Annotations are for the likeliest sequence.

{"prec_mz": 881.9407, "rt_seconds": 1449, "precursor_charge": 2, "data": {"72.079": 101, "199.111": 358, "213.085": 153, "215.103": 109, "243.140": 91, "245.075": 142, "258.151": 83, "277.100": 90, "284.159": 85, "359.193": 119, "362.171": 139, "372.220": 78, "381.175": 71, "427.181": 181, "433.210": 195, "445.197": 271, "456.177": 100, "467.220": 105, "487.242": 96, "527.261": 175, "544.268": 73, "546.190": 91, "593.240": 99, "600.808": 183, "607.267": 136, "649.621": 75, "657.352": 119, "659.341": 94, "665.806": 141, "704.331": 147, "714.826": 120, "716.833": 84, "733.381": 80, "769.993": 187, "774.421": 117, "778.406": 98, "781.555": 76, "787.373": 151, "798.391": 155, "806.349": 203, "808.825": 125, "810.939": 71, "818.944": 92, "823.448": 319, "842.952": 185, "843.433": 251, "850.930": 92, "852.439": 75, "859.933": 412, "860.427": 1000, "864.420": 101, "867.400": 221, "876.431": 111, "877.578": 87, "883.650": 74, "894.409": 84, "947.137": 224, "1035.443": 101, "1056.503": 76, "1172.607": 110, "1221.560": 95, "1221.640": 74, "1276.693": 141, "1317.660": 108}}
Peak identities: b4 445.197, y7 843.433, b7 806.349, b4-H2O 427.181, b2-H2O 213.085, y6 657.352, y11 1317.660, Imm-V 72.079, y4 487.242, y11²⁺ 659.341, y5 544.268
Assignment: ETVDPTYLWIGPNEK at M+1
ID confidence: high, 85%
PTMs: none
Matched intensity: 18%
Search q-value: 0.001
Precursor neutral mass: 1761.867 Da (M+1 peak)
Order not fixed by the main ion series: E1-D4, P5-Y7, P12-K15

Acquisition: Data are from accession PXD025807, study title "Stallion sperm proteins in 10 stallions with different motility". The sample comes from Equus caballus. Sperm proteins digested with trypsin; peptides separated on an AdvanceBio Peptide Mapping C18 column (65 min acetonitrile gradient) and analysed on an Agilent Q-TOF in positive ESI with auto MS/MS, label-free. Experimental condition: material: spermatozoa; method: reversed-phase UHPLC, positive ESI, Q-TOF, auto MS/MS, label-free. Digestion was done with trypsin. Peptides were fragmented with CID.